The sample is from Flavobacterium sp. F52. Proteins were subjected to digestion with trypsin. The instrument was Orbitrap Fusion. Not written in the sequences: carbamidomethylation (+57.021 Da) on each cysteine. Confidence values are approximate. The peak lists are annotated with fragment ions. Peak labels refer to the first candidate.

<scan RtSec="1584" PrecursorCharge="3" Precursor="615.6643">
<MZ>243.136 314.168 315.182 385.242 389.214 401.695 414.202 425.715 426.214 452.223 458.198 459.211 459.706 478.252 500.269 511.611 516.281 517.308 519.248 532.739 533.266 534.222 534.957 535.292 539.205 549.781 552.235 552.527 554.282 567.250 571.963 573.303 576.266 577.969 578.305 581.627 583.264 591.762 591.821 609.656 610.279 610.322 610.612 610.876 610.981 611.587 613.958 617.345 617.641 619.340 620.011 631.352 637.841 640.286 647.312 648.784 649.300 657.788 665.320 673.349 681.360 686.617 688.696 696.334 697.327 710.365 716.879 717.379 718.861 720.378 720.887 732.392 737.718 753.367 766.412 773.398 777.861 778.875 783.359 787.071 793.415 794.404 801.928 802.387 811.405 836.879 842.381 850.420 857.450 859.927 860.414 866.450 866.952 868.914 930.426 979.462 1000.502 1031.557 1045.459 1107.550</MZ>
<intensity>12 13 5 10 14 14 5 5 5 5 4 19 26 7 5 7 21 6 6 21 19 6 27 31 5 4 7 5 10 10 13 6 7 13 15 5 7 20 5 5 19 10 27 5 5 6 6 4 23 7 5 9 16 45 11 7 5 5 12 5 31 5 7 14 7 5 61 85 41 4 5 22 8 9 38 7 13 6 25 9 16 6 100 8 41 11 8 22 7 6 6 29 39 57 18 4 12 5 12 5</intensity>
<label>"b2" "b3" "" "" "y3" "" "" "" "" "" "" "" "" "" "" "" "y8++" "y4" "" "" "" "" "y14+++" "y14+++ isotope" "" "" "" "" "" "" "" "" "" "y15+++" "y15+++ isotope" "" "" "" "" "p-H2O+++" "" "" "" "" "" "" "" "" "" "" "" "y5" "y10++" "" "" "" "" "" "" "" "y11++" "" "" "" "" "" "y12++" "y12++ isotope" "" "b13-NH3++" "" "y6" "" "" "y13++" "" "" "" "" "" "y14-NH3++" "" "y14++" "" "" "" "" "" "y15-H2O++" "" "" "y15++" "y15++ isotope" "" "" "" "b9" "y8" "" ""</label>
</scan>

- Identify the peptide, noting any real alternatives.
  LEAVASKDWLTNKVDR 99%